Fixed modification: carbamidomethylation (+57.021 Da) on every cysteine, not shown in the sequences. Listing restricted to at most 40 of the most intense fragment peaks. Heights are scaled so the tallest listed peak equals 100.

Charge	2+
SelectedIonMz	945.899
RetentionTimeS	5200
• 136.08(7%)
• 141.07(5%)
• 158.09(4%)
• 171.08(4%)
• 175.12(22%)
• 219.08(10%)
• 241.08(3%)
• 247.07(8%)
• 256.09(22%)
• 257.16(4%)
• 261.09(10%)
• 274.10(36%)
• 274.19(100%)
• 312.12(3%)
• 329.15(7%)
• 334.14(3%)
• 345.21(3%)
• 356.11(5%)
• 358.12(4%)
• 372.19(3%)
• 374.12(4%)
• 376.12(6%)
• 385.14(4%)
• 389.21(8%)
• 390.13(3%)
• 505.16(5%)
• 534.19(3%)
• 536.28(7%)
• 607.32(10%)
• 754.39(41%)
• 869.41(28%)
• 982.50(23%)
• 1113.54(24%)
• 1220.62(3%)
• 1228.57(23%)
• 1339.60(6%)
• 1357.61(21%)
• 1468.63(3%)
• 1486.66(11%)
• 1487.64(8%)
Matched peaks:
- y1-NH3, 158.09
- y1, 175.12
- int. DM-CO, 219.08
- int. DM, 247.07
- y2-NH3, 257.16
- y2, 274.19
- int. DFA, 334.14
- int. EED-H2O, 356.11
- y3-NH3, 372.19
- int. EED, 374.12
- int. EDM, 376.12
- y3, 389.21
- int. EEDM, 505.16
- b5, 534.19
- y4, 536.28
- y5, 607.32
- y6, 754.39
- y7, 869.41
- y8, 982.50
- y9, 1113.54
- y10, 1228.57
- y11-H2O, 1339.60
- y11, 1357.61
- y12-H2O, 1468.63
- y12, 1486.66
Best match: AADM(+15.99)EEDMLDFAFDVR
ID confidence: 99%
Also possible: none
Modifications: oxidation on M4 | Matched intensity: 76% | Protein match: Ferredoxin, 2Fe-2S (SAMN04488557_3732, A0A1I7NV98) | Location: 64-79 | Neutral mass: 1889.783 Da | Order not shown by the fragments: A1-M4

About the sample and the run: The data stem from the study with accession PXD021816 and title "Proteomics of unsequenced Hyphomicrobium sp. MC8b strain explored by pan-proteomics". Material from Hyphomicrobium sp. MC8b was analysed. Sample conditions: strain: MC8b; material: cells; medium: mineral minimal medium; time: exponential phase; genome: PRJEB40967. The proteins underwent trypsin digestion. For these measurements the instrument was Q Exactive HF.